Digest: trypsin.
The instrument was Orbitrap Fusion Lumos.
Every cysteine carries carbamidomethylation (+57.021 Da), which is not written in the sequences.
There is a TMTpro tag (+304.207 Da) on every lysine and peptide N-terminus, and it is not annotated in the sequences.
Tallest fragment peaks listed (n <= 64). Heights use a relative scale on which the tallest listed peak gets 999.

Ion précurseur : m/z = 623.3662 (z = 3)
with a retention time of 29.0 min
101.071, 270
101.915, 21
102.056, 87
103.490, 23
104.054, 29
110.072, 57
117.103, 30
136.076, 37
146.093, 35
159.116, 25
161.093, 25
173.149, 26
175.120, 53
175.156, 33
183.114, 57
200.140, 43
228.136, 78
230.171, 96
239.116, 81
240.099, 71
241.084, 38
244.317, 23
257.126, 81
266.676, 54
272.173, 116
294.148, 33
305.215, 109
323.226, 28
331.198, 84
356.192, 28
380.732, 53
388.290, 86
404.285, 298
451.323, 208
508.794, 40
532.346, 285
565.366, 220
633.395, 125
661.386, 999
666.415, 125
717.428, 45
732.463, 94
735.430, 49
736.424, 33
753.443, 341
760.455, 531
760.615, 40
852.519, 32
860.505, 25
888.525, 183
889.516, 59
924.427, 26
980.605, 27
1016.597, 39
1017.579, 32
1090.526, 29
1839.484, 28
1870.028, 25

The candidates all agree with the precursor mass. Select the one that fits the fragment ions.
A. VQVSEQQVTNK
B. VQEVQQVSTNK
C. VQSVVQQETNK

B
Match counts for b and y ions: 5 for A, 10 for B and 5 for C.

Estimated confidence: almost certain, 99%
Fragment ions: imm Q = 101.071 | imm E = 102.056 | internal VQ-CO = 200.140 | internal VQ = 228.136 | internal QQ = 257.126 | cleaved tag = 305.215 | internal VQQ = 356.192 | b1+ = 404.285 | y1+ = 451.323 | b2+ = 532.346 | y2+ = 565.366 | a3+ = 633.395 | b3+ = 661.386 | y3+ = 666.415 | a4+ = 732.463 | y4-H2O+ = 735.430 | y4-NH3+ = 736.424 | y4+ = 753.443 | b4+ = 760.455 | y5+ = 852.519 | b5+ = 888.525